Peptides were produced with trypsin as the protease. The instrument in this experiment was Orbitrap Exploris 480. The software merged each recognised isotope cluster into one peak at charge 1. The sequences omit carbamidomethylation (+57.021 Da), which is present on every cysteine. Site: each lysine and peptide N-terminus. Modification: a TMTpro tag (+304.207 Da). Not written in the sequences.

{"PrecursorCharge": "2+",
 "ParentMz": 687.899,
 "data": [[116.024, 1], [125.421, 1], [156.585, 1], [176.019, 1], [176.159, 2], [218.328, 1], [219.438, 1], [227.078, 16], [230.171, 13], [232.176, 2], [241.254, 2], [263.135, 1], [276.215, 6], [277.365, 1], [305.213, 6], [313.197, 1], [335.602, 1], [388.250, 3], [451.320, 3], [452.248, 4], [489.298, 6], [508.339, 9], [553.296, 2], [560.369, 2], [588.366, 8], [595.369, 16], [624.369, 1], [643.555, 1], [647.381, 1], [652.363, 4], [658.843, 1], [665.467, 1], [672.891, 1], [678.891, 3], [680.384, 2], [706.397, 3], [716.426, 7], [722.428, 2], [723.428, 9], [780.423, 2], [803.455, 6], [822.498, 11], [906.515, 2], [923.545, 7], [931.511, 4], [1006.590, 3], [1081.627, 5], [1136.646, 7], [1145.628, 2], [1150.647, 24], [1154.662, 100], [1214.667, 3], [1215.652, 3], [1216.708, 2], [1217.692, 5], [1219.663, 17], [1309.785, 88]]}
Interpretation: M(ox)TVQSGK 0.99
Modifications: oxidation on M1
Monoisotopic mass: 1373.7834 Da
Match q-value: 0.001
Measured neutral mass: 1373.783 Da
Order not fixed by the main ion series: none
Ions assigned:
mz,ion
451.320,y1 +K
508.339,y2 +G
595.369,y3 +S
723.428,y4 +Q
822.498,y5 +V
923.545,y6 +T
452.248,b1 +M(ox)
553.296,b2 +T
652.363,b3 +V
780.423,b4 +Q
706.397,y4-NH3
906.515,y6-NH3
489.298,b2-CH4SO
588.366,b3-CH4SO
716.426,b4-CH4SO
803.455,b5-CH4SO
624.369,a3
678.891,prec-H2O^2
305.213,cleaved tag